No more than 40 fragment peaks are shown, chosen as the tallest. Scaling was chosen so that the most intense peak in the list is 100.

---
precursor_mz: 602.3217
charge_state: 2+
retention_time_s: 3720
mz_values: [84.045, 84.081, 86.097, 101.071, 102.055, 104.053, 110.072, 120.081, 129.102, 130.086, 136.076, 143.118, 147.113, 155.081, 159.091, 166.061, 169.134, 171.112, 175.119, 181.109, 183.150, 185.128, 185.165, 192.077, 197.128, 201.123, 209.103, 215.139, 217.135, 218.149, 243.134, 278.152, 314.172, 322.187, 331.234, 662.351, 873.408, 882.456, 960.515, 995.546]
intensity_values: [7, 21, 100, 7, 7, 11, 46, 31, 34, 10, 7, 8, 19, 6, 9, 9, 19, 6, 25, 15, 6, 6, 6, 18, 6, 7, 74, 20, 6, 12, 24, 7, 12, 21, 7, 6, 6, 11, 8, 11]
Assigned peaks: [(147.113, "y1"), (218.149, "y2"), (331.234, "y3"), (882.456, "y8"), (995.546, "y9"), (209.103, "b2"), (322.187, "b3"), (873.408, "b8"), (129.102, "y1-H2O"), (130.086, "y1-NH3"), (201.123, "y2-NH3"), (181.109, "a2"), (185.128, "int(AL)"), (84.081, "imm K-NH3"), (86.097, "imm L/I"), (104.053, "imm M"), (110.072, "imm H"), (120.081, "imm F")]
Top hit: AHLFMAMALAK
Assignment confidence: 99%
Alternative assignments: none close
Modifications: none; Chemical formula: C55H90N14O12S2; Mass error: -1.3 ppm; Explained intensity: 66%; Backbone bonds with an ion: 5 of 10; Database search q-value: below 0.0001; Protein match: Conserved domain protein (MXAN_4194, Q1D4Q4); Protein positions: 129-139; Taxon: Myxococcus xanthus; Precursor neutral mass: 1202.629 Da

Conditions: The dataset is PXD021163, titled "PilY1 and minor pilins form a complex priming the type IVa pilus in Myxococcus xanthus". The origin of the sample is Myxococcus xanthus DK 1622. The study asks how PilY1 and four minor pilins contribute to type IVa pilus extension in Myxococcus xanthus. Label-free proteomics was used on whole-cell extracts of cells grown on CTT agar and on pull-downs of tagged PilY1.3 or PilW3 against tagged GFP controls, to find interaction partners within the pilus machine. Proteolytic enzyme: trypsin. Note that the instrument was Q Exactive.